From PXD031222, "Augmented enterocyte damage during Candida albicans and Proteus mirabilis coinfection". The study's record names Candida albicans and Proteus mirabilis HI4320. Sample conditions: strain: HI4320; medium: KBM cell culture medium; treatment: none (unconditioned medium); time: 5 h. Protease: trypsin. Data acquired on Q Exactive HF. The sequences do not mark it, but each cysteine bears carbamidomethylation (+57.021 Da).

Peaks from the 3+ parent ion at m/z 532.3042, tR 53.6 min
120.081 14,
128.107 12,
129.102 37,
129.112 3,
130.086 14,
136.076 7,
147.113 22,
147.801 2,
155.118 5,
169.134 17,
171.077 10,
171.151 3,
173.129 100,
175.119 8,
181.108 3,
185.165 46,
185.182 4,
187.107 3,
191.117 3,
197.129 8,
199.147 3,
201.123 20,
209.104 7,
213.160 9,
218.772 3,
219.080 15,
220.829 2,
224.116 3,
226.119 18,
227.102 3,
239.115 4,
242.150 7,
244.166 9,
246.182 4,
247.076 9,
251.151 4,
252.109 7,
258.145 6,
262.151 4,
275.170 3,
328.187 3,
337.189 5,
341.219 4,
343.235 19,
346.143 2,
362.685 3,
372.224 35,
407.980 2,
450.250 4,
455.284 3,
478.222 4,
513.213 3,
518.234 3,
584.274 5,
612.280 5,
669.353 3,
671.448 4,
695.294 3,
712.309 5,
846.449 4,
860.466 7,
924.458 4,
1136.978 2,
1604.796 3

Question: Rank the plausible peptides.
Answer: LVDMLNHTSLKPVK
Confidence in the match: 0.99

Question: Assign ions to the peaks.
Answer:
129.102,y1-18
130.086,y1-17
147.113,y1
185.165,a2
213.160,b2
246.182,y2
328.187,b3
343.235,y3
346.143,int. VDM
455.284,y8^2
671.448,y6
924.458,b8